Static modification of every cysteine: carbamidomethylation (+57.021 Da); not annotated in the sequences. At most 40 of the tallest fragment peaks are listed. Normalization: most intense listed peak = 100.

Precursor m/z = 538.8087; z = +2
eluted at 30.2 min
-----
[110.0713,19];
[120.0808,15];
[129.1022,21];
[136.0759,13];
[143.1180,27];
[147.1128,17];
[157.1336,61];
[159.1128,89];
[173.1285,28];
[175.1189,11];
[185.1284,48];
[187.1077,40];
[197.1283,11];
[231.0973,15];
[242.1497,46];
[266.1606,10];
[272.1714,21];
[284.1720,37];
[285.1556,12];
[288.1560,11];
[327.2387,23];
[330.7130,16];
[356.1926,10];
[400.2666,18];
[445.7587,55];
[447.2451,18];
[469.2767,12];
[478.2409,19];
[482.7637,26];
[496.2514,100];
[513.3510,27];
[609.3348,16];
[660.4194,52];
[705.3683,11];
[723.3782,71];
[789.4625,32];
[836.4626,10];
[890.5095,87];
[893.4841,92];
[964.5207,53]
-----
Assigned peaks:
* 175.1189 = y1+
* 272.1714 = y2+
* 400.2666 = y3+
* 513.3510 = y4+
* 660.4194 = y5+
* 330.7130 = y5++
* 789.4625 = y6+
* 890.5095 = y7+
* 445.7587 = y7++
* 187.1077 = b2+
* 288.1560 = b3+
* 159.1128 = a2+
* 120.0808 = Imm-F
Top candidate: SVTEFLKPR
Chance of being right: 0.99
PTMs: none
Calculated monoisotopic mass: 1075.6026 Da
Precursor error: +0.2 ppm
Share of listed intensity explained: 36%
Termini: one end was not made by the enzyme

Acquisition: Proteolytic enzyme: trypsin. Spectra were recorded on Orbitrap Exploris 480 using HCD fragmentation.